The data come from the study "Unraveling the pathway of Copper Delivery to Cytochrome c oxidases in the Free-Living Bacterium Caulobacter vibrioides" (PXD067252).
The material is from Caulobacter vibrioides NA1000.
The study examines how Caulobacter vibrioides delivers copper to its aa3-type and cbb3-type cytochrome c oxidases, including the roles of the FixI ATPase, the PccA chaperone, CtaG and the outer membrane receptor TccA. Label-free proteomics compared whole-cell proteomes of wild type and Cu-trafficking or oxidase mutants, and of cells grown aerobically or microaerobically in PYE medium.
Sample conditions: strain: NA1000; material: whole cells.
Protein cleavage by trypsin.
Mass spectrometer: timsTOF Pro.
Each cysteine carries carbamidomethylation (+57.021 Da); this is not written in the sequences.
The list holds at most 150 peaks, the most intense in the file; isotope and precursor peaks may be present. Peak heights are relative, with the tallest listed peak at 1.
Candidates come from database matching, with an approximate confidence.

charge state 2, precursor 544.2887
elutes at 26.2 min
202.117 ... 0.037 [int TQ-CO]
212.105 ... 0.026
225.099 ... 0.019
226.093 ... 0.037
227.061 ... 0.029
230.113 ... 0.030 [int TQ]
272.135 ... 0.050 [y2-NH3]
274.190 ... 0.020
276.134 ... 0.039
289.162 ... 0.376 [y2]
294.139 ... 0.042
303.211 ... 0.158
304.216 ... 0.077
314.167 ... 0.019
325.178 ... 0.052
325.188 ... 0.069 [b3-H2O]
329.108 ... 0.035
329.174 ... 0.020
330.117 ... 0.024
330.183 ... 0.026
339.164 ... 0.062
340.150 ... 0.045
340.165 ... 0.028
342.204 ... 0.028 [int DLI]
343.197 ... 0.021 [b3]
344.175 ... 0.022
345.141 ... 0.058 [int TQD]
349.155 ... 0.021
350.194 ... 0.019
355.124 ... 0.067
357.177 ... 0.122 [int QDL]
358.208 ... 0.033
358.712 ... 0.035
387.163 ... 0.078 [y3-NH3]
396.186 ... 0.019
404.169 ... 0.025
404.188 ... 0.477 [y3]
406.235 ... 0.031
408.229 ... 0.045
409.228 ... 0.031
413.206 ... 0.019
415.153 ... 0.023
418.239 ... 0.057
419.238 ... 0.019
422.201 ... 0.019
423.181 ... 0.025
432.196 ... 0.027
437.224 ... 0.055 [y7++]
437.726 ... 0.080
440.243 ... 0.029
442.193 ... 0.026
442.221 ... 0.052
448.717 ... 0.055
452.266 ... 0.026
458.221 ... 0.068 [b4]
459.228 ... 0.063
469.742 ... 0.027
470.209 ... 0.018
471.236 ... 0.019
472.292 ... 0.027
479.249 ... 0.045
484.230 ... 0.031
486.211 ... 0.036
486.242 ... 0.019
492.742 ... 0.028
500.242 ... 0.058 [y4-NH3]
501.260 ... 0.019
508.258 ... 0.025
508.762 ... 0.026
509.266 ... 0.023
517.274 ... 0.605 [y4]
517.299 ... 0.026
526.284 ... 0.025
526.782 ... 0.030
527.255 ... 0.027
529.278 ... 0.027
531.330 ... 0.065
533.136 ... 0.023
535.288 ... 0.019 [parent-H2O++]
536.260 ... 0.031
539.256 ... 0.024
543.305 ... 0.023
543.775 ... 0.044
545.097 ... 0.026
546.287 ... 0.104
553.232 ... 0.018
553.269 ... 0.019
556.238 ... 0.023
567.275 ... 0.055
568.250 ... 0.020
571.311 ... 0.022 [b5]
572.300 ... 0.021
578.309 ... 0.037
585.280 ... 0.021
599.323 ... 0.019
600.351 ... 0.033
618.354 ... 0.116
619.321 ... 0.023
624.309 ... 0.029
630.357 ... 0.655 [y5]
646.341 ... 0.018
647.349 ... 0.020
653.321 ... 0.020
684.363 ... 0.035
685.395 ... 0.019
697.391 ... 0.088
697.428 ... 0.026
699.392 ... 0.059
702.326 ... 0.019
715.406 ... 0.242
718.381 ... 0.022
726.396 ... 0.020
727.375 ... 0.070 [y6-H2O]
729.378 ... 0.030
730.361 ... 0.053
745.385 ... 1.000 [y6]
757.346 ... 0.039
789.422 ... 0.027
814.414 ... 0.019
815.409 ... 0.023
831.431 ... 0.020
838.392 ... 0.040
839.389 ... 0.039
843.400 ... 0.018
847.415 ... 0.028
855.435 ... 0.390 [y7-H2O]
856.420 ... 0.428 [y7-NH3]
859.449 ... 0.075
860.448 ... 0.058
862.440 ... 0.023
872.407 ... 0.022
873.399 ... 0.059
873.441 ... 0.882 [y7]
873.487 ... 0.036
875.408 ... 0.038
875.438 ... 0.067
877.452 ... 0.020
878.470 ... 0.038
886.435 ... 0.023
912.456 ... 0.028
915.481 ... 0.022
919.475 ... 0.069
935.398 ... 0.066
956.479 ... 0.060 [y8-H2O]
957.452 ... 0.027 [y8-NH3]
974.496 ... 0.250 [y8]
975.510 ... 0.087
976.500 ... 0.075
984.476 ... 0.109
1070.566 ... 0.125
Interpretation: LTQDLIDNR - 99%
Mods: none
Calculated mass: 1086.5669 Da
Precursor mass error: -3.8 ppm
Matched intensity: 55%
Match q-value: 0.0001
Source protein: TonB dependent receptor (CCNA_02743, A0A0H3C9W4)
Organism: Caulobacter vibrioides
Precursor neutral mass: 1086.563 Da
Order not fixed by the main ion series: N8-R9